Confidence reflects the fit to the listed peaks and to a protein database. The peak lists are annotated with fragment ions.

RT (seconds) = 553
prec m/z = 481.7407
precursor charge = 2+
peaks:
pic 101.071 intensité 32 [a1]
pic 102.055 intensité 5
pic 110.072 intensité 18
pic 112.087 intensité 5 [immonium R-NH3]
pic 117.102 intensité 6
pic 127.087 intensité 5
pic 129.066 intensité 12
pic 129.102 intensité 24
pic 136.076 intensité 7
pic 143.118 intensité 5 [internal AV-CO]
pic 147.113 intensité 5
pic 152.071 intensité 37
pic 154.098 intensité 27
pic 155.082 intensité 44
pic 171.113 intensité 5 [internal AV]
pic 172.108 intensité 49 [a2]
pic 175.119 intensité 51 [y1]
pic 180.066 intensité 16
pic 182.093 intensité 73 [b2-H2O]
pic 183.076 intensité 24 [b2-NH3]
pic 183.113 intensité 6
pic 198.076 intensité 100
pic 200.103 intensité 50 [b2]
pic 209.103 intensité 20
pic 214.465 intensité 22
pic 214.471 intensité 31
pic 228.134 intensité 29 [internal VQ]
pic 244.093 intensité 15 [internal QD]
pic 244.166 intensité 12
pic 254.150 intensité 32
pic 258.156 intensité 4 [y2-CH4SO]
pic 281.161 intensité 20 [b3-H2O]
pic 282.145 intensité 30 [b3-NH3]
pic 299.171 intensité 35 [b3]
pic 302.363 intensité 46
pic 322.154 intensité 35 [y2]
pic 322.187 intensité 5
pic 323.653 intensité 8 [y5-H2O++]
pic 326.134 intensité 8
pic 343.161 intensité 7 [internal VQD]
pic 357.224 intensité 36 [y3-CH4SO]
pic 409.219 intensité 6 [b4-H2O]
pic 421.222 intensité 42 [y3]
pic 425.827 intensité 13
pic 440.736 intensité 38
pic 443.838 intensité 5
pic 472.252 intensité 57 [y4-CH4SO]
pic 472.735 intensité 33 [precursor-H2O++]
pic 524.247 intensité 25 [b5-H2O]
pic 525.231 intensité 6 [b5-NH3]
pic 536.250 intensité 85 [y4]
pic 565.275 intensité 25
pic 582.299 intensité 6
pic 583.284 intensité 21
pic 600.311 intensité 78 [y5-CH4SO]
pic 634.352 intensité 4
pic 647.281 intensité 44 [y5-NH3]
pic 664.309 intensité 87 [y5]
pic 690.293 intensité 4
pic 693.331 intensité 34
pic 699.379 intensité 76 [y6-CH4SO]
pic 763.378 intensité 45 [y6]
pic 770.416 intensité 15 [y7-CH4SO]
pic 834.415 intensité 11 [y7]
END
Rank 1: QAVQDVM(ox)R
ID confidence: confident
Competing matches: none close
Explained intensity: 64%
Bonds covered: 7 of 7
From protein: UDP-N-acetylglucosamine--N-acetylmuramyl-(pentapeptide) pyrophosphoryl-undecaprenol N-acetylglucosamine transferase (murG, Q5ZXC4)
Position in protein: 319-326
Taxon: Legionella pneumophila
Neutral mass: 961.467 Da
Specificity: one end was not made by the enzyme
Order not fixed by the main ion series: none

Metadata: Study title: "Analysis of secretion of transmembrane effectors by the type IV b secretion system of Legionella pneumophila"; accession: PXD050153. Species of origin: Legionella pneumophila. The digestion used trypsin. MS/MS on Q Exactive, fragmentation by HCD.